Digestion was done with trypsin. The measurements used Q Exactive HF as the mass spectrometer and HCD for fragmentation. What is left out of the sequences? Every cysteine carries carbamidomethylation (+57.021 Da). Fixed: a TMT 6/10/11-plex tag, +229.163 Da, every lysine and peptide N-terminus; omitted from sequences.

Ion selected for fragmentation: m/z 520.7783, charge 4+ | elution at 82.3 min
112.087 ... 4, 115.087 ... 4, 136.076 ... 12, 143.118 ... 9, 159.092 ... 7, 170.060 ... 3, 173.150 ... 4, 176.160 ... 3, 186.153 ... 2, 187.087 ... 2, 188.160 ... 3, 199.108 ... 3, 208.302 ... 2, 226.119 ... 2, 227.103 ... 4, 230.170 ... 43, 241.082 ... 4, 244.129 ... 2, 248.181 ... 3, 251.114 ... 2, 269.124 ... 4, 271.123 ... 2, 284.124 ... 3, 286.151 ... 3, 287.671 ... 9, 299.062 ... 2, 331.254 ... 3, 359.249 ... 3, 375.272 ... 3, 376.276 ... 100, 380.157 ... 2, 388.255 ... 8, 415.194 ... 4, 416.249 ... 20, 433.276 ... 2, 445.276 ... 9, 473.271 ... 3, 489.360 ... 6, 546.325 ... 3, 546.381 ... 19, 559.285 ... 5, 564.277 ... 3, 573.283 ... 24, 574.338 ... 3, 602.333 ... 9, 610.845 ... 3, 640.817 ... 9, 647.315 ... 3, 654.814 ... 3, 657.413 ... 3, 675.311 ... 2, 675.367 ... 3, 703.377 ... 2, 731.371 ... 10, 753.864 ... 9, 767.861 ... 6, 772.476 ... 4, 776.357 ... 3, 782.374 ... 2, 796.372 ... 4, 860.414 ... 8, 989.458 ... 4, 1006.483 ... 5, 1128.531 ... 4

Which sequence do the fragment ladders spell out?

Precursor record: m/z 520.7783 | charge 4+ | neutral mass 2079.084 Da.

y-ion series, C-terminus onward, starting at 19.018 (water plus a proton):
y1 376.276: +357.258 = K(+229.16)
y2 489.360: +113.084 = L/I
y3 546.381: +57.021 = G
y5 772.476: +226.095 = possibly E + P
What is left from the last y ion to MH+: 1307.62 = a gap, left open

b ladder as read from the N-terminus, with a proton (1.007) as the base:
b1 416.249: +415.242 = W with the terminal +229.16
b2 602.333: +186.084 = W
b3 731.371: +129.038 = E
b4 860.414: +129.043 = E
b5 989.458: +129.044 = E

b 989.458 plus y 772.476 differs from the neutral mass plus two protons by 319.16 = possibly R + Y

Putting the steps together: WWEEE<319.16><226.095>GLK. This is not a full sequence. Each L may be isoleucine.

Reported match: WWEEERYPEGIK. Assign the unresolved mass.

The gap of 319.16 is RY, calculated 319.164.
The gap of 226.095 is PE, calculated 226.095.
Its calculated mass is 2079.083 Da, and the precursor gives 2079.084.

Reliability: 99%
Labelled peaks: 376.276: y1, 489.360: y2, 546.381: y3, 772.476: y5, 546.325: y7++, 610.845: y8++, 675.367: y9++, 416.249: b1, 602.333: b2, 731.371: b3, 860.414: b4, 989.458: b5, 573.283: b6++, 654.814: b7++, 767.861: b9++, 796.372: b10++, 359.249: y1-NH3, 657.413: y4-H2O, 1128.531: b6-NH3, 564.277: b6-H2O++, 388.255: a1, 574.338: a2, 703.377: a3, 199.108: internal PE-CO, 227.103: internal PE, 284.124: internal PEG, 286.151: internal ER, 415.194: internal EER, 112.087: imm. R-NH3, 136.076: imm. Y, 159.092: imm. W, 230.170: cleaved tag